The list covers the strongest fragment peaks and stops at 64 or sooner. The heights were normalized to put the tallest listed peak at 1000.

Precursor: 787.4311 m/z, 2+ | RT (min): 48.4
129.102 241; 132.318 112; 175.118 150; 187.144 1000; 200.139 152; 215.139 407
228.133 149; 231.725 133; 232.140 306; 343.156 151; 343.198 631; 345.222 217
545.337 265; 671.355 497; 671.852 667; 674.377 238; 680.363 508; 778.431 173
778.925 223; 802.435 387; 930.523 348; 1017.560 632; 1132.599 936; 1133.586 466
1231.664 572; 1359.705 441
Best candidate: TIQVDSKQETVIGR
Confidence in the match: near certain, 99%
Lower-ranked matches: none found
Mods: none; Calculated mass: 1572.8471 Da; Precursor error: +0.3 ppm; Explained intensity: 89%; Protein: Glycosyltransferase (BATR1942_14760, A0ABM5M178); Location: 154-167; Observed mass: 1572.848 Da
Fragment matches:
* 175.118 = y1
* 187.144 = a2
* 200.139 = int QV-CO
* 215.139 = b2
* 228.133 = int QV
* 232.140 = y2
* 343.198 = b3
* 345.222 = y3
* 545.337 = y5
* 671.355 = y12-H2O^2
* 671.852 = b12^2
* 674.377 = y6
* 680.363 = y12^2
* 778.431 = precursor-H2O^2
* 778.925 = precursor-NH3^2
* 802.435 = y7
* 930.523 = y8
* 1017.560 = y9
* 1132.599 = y10
* 1231.664 = y11
* 1359.705 = y12

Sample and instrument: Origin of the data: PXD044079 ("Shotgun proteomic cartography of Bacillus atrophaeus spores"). Sample organism: Bacillus atrophaeus ATCC 9372. Cleavage enzyme: trypsin. Data were collected on Q Exactive HF.